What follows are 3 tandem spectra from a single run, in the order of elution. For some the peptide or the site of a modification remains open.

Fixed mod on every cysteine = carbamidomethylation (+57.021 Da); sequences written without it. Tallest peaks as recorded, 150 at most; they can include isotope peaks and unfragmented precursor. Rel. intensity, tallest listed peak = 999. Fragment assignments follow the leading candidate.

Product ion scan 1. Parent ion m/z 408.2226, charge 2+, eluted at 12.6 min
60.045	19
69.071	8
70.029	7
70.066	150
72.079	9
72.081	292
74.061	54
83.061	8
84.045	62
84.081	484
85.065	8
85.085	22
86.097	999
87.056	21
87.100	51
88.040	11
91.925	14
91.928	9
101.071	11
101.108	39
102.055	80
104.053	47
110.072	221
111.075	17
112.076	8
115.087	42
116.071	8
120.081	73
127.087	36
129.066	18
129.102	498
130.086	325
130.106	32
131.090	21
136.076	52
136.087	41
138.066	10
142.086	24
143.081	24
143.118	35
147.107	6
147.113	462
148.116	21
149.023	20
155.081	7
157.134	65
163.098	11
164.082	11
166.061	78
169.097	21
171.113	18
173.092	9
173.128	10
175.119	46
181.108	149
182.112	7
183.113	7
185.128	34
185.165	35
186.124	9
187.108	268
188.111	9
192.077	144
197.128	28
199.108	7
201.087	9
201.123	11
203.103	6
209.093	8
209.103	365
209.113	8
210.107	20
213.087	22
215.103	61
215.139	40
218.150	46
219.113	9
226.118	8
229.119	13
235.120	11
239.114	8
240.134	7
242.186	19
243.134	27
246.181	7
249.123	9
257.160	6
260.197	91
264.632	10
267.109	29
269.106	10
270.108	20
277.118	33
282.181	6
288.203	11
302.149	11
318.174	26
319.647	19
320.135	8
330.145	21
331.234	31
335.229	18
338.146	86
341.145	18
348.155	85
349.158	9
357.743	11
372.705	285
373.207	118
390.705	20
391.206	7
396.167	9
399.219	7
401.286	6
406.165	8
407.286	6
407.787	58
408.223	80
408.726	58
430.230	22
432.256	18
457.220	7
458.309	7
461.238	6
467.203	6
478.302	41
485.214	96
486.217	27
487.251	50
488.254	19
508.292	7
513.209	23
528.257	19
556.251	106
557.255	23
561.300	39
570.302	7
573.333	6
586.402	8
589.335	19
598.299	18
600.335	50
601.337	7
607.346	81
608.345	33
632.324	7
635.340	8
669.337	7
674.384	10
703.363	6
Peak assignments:
147.113: y1 +K
218.150: y2 +A
331.234: y3 +L
267.109: b2 +HE
485.214: b4 +FA
598.299: b5 +L
669.337: b6 +A
129.102: y1-H2O
130.086: y1-NH3
201.123: y2-NH3
396.167: b3-H2O
467.203: b4-H2O
239.114: a2
457.220: a4
570.302: a5
399.219: prec-H2O²⁺
408.223: prec²⁺
330.145: int(EFA-H2O)
348.155: int(EFA)
461.238: int(EFAL)
84.045: immonium E-H2O
84.081: immonium K-NH3
86.097: immonium L/I
101.108: immonium K
102.055: immonium E
110.072: immonium H
120.081: immonium F
85.085: immonium K-NH3 isotope
87.100: immonium L/I isotope
111.075: immonium H isotope
130.106: y1-H2O isotope
131.090: y1-NH3 isotope
148.116: y1 isotope
349.158: int(EFA) isotope
408.726: prec²⁺ isotope
486.217: b4 isotope
ID: HEFALAK
Probability: 30%
Alternatives: DVIGPDAK isolated at M+1 (30%); another sequence or form (40%)
The fragments do not clearly separate these candidates.

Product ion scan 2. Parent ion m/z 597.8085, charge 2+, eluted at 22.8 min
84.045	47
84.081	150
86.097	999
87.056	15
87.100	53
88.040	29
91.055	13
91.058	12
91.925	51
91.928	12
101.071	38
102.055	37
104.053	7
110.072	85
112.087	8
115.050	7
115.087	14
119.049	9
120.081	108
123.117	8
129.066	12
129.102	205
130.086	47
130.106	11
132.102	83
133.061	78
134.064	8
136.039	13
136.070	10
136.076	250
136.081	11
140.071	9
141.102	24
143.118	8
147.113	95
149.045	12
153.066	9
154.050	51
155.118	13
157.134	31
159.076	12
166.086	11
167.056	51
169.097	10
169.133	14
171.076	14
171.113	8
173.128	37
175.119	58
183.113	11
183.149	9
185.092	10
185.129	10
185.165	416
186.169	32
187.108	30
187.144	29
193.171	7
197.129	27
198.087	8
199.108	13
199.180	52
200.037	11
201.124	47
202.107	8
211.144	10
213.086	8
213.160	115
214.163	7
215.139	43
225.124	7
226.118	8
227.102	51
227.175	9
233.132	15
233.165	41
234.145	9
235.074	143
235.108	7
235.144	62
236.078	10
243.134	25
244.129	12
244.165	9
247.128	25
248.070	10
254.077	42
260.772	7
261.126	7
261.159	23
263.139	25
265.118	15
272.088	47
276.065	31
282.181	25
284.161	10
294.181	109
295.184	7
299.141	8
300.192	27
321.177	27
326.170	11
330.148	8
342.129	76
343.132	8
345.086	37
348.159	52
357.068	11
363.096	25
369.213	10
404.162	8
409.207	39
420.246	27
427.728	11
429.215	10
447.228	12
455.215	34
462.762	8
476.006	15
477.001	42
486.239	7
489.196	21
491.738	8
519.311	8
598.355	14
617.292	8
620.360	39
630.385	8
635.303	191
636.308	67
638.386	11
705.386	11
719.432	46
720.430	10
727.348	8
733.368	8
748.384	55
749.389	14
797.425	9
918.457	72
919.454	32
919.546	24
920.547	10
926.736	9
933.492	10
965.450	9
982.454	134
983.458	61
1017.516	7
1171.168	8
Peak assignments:
147.113: y1 +K
294.181: y2 +F
409.207: y3 +D
635.303: y5 +PE
748.384: y6 +L
982.454: y8 +SM(+15.99)
213.160: b2 +IV
300.192: b3 +S
447.228: b4 +M(+15.99)
129.102: y1-H2O
130.086: y1-NH3
617.292: y5-H2O
918.457: y8-CH4SO
282.181: b3-H2O
429.215: b4-H2O
185.165: a2
169.097: int(VS-H2O)
183.149: int(LP-CO)
187.108: int(VS)
199.108: int(PE-CO)
211.144: int(LP)
227.102: int(PE)
233.132: int(M(+15.99)L-CO)
235.074: int(SM(+15.99))
261.126: int(M(+15.99)L)
330.148: int(SM(+15.99)L-H2O)
342.129: int(PED)
348.159: int(SM(+15.99)L)
455.215: int(LPED)
489.196: int(PEDF)
84.045: immonium E-H2O
84.081: immonium K-NH3
86.097: immonium L/I
88.040: immonium D
102.055: immonium E
104.053: immonium M
120.081: immonium F
87.100: immonium L/I isotope
130.106: y1-H2O isotope
186.169: a2 isotope
214.163: b2 isotope
236.078: int(SM(+15.99)) isotope
295.184: y2 isotope
343.132: int(PED) isotope
636.308: y5 isotope
749.389: y6 isotope
919.454: y8-CH4SO isotope
983.458: y8 isotope
ID: IVSM(+15.99)LPEDFK
Probability: 95%
Alternatives: none

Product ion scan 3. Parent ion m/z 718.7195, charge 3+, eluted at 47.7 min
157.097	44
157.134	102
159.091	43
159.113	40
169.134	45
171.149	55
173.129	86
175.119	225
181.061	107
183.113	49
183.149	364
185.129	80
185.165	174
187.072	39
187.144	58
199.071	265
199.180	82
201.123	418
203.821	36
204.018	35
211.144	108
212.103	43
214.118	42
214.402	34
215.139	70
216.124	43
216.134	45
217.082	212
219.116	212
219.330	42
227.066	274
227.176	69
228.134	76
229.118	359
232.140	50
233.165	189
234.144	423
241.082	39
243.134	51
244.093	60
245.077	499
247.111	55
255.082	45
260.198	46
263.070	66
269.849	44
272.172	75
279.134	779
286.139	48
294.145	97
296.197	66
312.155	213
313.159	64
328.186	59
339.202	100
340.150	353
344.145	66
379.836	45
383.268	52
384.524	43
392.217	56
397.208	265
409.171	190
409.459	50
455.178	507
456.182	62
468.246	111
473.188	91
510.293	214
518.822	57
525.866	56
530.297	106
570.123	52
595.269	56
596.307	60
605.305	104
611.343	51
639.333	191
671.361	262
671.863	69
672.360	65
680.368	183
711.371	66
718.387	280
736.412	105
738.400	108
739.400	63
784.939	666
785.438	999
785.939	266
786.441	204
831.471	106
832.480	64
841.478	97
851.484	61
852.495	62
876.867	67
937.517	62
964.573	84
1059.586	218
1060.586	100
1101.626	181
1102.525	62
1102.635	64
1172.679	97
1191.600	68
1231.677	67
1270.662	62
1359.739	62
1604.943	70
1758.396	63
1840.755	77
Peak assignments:
234.144: y2 +SK
397.208: y3 +Y
510.293: y4 +L
639.333: y5 +E
738.400: y6 +V
851.484: y7 +I
964.573: y8 +L
1101.626: y9 +H
736.412: y12²⁺ +IQE
784.939: y13²⁺ +P
841.478: y14²⁺ +I
245.077: b2 +ED
473.188: b4 +ID
216.134: y2-H2O
671.361: y11-NH3²⁺
227.066: b2-H2O
340.150: b3-H2O
455.178: b4-H2O
217.082: a2
339.202: int(PIQ)
344.145: int(DID)
468.246: int(PIQE)
605.305: int(PIQEH)
718.387: int(PIQEHL)
456.182: b4-H2O isotope
671.863: y11-NH3²⁺ isotope
672.360: y11-NH3²⁺ 2nd isotope
739.400: y6 isotope
785.438: y13²⁺ isotope
785.939: y13²⁺ 2nd isotope
786.441: y13²⁺ 3rd isotope
852.495: y7 isotope
1102.635: y9 isotope
ID: EDIDIPIQEHLIVELYSK
Probability: 99%
Alternatives: none

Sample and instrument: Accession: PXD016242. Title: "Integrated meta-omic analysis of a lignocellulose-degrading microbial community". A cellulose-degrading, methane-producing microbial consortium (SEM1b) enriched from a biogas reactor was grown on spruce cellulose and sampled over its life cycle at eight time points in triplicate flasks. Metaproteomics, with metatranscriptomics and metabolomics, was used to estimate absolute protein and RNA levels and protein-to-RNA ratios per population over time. Sample details: organism: SEM1b microbial consortium (Ruminiclostridium thermocellum, Coprothermobacter proteolyticus, Methanothermobacter thermautotrophicus and others); material: cells from culture; medium: spruce cellulose medium; time: 13 h. Protease: trypsin. For these measurements the instrument was Q Exactive and fragmentation was done by HCD.